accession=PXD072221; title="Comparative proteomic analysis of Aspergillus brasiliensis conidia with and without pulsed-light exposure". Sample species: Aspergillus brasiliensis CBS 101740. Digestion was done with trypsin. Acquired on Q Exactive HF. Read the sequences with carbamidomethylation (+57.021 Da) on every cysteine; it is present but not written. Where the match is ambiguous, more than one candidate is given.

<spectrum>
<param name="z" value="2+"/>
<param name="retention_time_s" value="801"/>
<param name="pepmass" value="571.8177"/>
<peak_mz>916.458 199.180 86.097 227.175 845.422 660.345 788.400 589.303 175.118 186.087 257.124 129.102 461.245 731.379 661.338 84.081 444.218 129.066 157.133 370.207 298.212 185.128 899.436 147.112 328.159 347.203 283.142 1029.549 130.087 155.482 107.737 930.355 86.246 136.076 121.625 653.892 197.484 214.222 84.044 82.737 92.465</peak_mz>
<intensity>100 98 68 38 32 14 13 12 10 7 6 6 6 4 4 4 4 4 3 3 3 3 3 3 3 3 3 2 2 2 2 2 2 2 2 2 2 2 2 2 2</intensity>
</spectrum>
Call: LIAGGAAQNTAR (very high)
Calculated mass: 1141.6204 Da; Mass error: +0.4 ppm; Intensity explained: 90%; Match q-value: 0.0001; Source protein: Adenosine kinase (ASPBRDRAFT_46885, A0A1L9UAH6); Residues: 60-71; Protein's organism: Aspergillus brasiliensis
Peak labels: 175.118 = y1, 347.203 = y3, 461.245 = y4, 589.303 = y5, 660.345 = y6, 731.379 = y7, 788.400 = y8, 845.422 = y9, 916.458 = y10, 1029.549 = y11, 227.175 = b2, 298.212 = b3, 444.218 = y4-17, 899.436 = y10-17, 199.180 = a2, 129.066 = int AG, 157.133 = int IA-28, 185.128 = int IA, 186.087 = int AGG, 257.124 = int AGGA, 328.159 = int GAAQ, 84.044 = immonium Q-17, 86.097 = immonium L/I